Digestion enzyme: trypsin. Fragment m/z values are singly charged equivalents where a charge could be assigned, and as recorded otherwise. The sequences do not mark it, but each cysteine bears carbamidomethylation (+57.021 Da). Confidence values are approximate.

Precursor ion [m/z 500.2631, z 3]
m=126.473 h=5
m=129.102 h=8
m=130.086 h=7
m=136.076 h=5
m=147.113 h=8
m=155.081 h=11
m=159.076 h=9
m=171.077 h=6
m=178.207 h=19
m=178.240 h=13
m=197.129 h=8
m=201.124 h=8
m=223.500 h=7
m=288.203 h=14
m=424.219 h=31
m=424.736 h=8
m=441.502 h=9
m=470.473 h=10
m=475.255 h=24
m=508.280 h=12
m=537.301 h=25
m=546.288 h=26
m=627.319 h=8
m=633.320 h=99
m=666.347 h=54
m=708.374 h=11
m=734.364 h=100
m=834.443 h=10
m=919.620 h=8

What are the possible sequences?
TGPPAIEVTSAEQAK
Confidence: high, 99%

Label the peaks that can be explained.
147.113,y1
475.255,y4
546.288,y5
633.320,y6
734.364,y7
159.076,b2
424.219,b5
537.301,b6
666.347,b7
129.102,y1-H2O
130.086,y1-NH3
201.124,y2-NH3
155.081,int. GP
508.280,int. PPAIE

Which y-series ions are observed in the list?
y1, y4, y5, y6 and y7.